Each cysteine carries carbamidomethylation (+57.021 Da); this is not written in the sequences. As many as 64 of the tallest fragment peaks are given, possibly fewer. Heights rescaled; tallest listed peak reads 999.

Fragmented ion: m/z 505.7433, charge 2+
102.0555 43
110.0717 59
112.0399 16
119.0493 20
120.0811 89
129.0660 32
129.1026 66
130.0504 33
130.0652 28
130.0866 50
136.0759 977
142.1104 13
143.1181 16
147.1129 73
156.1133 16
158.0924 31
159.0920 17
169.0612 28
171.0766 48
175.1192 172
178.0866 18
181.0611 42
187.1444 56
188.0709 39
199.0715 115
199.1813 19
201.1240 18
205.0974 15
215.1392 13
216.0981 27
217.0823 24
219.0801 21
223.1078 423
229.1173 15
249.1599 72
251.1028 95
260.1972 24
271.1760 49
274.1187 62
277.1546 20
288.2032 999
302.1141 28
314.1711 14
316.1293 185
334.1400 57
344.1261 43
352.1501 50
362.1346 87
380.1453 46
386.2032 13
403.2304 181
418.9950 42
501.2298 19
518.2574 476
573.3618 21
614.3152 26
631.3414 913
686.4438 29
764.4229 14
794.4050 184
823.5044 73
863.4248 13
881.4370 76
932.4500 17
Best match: (ac)-SSYLDDLR, high, 99%
Modified residues: acetylation on the N-terminus; Mass error: +0.4 ppm; Intensity explained: 78%; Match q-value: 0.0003; Protein: Glucose-6-phosphate isomerase, glycosomal (PGI, P13377); Protein positions: 2-9; Observed mass: 1009.472 Da; Order not shown by the fragments: none
Fragment matches: 175.1192 [y1] | 288.2032 [y2] | 403.2304 [y3] | 518.2574 [y4] | 631.3414 [y5] | 794.4050 [y6] | 881.4370 [y7] | 130.0504 [b1] | 217.0823 [b2] | 380.1453 [b3] | 158.0924 [y1-NH3] | 271.1760 [y2-NH3] | 386.2032 [y3-NH3] | 501.2298 [y4-NH3] | 614.3152 [y5-NH3] | 863.4248 [y7-H2O] | 199.0715 [b2-H2O] | 362.1346 [b3-H2O] | 102.0555 [a1] | 352.1501 [a3] | 201.1240 [internal-LD-CO] | 223.1078 [internal-SY-CO] | 229.1173 [internal-LD] | 249.1599 [internal-YL-CO] | 251.1028 [internal-SY] | 277.1546 [internal-YL] | 136.0759 [imm(Y)]

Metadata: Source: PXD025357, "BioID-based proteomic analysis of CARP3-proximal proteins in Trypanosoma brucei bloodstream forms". Species: Trypanosoma brucei. Experimental condition: material: cells; time: bloodstream form. Digested with trypsin. Spectrometer: Q Exactive. The software merged each recognised isotope cluster into one peak at charge 1.